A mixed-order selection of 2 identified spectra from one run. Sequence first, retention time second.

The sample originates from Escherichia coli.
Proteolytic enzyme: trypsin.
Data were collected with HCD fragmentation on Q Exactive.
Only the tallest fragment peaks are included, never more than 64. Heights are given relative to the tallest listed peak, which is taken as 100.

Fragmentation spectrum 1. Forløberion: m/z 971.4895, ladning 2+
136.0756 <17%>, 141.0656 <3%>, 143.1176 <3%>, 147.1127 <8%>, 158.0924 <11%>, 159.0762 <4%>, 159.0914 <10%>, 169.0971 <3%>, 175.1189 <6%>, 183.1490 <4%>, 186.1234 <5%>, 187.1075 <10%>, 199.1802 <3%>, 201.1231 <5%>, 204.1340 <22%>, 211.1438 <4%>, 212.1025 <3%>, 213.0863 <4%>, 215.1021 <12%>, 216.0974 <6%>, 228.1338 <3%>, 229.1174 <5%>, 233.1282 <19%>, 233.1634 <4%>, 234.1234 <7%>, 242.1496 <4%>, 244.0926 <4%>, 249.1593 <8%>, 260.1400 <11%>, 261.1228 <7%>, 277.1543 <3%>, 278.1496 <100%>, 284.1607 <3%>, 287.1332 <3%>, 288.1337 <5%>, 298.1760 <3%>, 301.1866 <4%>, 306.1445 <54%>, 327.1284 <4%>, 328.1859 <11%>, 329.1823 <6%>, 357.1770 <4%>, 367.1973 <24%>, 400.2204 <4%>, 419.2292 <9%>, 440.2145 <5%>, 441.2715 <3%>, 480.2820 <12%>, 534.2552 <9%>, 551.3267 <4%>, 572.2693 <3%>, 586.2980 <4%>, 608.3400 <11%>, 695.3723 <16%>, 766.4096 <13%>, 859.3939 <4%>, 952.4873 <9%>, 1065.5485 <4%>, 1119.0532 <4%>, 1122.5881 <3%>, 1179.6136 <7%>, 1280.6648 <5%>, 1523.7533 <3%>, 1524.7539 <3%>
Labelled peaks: {"y1": 147.1127, "y2": 204.1340, "y3": 367.1973, "y4": 480.2820, "y6": 608.3400, "y7": 695.3723, "y8": 766.4096, "y9": 952.4873, "y11": 1122.5881, "y12": 1179.6136, "y13": 1280.6648, "y15": 1523.7533, "b1": 159.0762, "b2": 306.1445, "b3": 419.2292, "b4": 534.2552, "y2-H2O": 186.1234, "y2-NH3": 187.1075, "b2-H2O": 288.1337, "b8-H2O": 859.3939, "a2": 278.1496, "int LD-CO": 201.1231, "int TGG": 216.0974, "int GGL": 228.1338, "int LD": 229.1174, "int GAL": 242.1496, "int DQ": 244.0926, "int LY-CO": 249.1593, "int LY": 277.1543, "int QTG": 287.1332, "int TGGL": 329.1823, "int LDQ": 357.1770, "Imm-Y": 136.0756, "Imm-W": 159.0914, "y15 iso1": 1524.7539}
Sequence: (cam)-TFLDQTGGLWASGALYGK
Reliability: 0.90
RT (min): 76.2

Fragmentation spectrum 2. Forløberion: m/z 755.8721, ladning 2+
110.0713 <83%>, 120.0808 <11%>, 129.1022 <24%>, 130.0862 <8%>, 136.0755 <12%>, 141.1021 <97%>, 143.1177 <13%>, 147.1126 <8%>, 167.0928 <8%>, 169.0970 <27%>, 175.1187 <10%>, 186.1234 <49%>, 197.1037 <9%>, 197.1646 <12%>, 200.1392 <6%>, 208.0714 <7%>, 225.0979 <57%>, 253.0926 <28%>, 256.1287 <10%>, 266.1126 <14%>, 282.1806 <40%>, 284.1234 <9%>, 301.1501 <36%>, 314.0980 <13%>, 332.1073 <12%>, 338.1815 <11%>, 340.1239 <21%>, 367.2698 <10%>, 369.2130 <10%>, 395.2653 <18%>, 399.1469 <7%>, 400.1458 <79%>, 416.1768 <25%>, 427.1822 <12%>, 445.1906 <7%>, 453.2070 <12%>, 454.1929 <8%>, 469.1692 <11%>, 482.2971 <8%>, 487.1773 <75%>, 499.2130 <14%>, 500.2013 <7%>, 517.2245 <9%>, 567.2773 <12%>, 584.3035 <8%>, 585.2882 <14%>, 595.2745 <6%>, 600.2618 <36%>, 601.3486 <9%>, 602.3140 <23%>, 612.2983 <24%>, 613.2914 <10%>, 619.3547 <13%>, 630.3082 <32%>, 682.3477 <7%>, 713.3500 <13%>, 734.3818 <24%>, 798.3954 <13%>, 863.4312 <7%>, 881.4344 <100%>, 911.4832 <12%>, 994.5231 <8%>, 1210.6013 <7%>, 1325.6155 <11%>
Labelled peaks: {"y3": 400.1458, "y4": 487.1773, "y5": 600.2618, "y6": 713.3500, "y8": 881.4344, "y9": 994.5231, "y11": 1210.6013, "y12": 1325.6155, "b1": 186.1234, "b2": 301.1501, "b3": 416.1768, "b4": 517.2245, "b5": 630.3082, "b7": 798.3954, "b8": 911.4832, "b12 2+": 682.3477, "y4-H2O": 469.1692, "y8-H2O": 863.4312, "b2-NH3": 284.1234, "b3-NH3": 399.1469, "b4-H2O": 499.2130, "b4-NH3": 500.2013, "b5-H2O": 612.2983, "a5": 602.3140, "int PA-CO": 141.1021, "int PA": 169.0970, "int SH-CO": 197.1037, "int SH": 225.0979, "int HD": 253.0926, "int IPA": 282.1806, "int DDT-H2O": 314.0980, "int DDT": 332.1073, "int ISH": 338.1815, "int SHD": 340.1239, "int IPAI": 395.2653, "int DDTI": 445.1906, "int ISHD": 453.2070, "int PAIIS": 482.2971, "int PAIISH": 619.3547, "Imm-H": 110.0713}
Sequence: (cam)-KDDTIPAIISHDE
Reliability: 0.90
RT (min): 42.7